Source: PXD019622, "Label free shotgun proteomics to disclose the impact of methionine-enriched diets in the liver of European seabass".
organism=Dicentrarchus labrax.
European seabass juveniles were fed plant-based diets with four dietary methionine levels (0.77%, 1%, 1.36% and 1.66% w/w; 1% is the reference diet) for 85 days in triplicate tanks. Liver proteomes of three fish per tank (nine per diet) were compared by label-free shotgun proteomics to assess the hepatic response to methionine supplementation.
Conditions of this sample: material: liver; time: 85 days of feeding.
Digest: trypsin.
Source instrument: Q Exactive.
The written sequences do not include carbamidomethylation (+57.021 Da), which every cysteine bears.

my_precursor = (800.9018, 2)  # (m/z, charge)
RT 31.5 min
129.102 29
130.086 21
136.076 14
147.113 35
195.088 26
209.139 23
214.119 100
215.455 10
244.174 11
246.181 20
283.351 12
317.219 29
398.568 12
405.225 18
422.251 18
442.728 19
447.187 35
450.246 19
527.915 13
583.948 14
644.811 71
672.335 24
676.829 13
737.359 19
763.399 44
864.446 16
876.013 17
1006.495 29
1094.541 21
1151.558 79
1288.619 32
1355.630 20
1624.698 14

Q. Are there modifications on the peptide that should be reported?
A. No, there is none to report.

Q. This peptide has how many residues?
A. Residue count: 15.

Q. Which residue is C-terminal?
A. Lysine [K].

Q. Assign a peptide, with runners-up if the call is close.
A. VNVHGTETPAYDAVK - 99%

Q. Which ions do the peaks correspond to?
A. 147.113 y1 | 246.181 y2 | 317.219 y3 | 763.399 y7 | 864.446 y8 | 1094.541 y10 | 1151.558 y11 | 1288.619 y12 | 644.811 y12++ | 214.119 b2 | 450.246 b4 | 737.359 b7 | 1006.495 b10 | 1355.630 b13 | 129.102 y1-H2O | 130.086 y1-NH3 | 422.251 a4 | 195.088 internal HG | 447.187 internal PAYD | 136.076 immonium Y

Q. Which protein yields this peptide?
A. Malate dehydrogenase (LOC127355049, A0A8C4GJ15), residues 200 to 214.

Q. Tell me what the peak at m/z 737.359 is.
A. Assignment for m/z 737.359: b7, i.e. the first 7 residues (VNVHGTE), charge 1+.

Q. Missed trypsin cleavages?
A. No site was missed.